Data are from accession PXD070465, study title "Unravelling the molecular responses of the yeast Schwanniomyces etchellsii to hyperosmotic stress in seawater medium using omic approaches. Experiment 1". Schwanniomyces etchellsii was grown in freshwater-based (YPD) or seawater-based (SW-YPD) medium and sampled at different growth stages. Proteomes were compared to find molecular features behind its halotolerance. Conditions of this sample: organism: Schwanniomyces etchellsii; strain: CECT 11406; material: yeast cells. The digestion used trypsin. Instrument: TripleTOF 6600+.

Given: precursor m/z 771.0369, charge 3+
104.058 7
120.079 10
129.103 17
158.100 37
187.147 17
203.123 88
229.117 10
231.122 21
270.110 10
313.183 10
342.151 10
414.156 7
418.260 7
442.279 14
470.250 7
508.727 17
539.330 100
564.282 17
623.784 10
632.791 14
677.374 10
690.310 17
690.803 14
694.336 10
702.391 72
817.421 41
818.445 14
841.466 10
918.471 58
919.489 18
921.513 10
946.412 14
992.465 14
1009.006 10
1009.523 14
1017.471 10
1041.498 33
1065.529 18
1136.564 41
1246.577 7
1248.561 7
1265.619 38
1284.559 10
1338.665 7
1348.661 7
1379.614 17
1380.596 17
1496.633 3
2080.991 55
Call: MVPSKPM[Oxidation]C[Carbamidomethyl]VEAFTDYPPLGR
Match confidence: 0.98
Could also be: none close
Mods: oxidation on M7 and carbamidomethylation on C8 | Formula: C102H159N25O30S3 | Error: +1.8 ppm | Backbone bonds with an ion: 10 of 19 | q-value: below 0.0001 | Observed mass: 2310.089 Da
Matched peaks:
104.058 7 unassigned
120.079 10 immonium F
129.103 17 unassigned
158.100 37 unassigned
187.147 17 unassigned
203.123 88 a2
229.117 10 int VE
231.122 21 unassigned
270.110 10 unassigned
313.183 10 unassigned
342.151 10 unassigned
414.156 7 unassigned
418.260 7 unassigned
442.279 14 y4
470.250 7 unassigned
508.727 17 unassigned
539.330 100 y5
564.282 17 unassigned
623.784 10 b11(2+)
632.791 14 unassigned
677.374 10 unassigned
690.310 17 unassigned
690.803 14 unassigned
694.336 10 y18(3+)
702.391 72 y6
817.421 41 y7
818.445 14 unassigned
841.466 10 unassigned
918.471 58 y8
919.489 18 unassigned
921.513 10 unassigned
946.412 14 unassigned
992.465 14 y17(2+)
1009.006 10 unassigned
1009.523 14 unassigned
1017.471 10 unassigned
1041.498 33 unassigned
1065.529 18 y9
1136.564 41 y10
1246.577 7 b11
1248.561 7 unassigned
1265.619 38 y11
1284.559 10 unassigned
1338.665 7 unassigned
1348.661 7 unassigned
1379.614 17 unassigned
1380.596 17 unassigned
1496.633 3 unassigned
2080.991 55 y18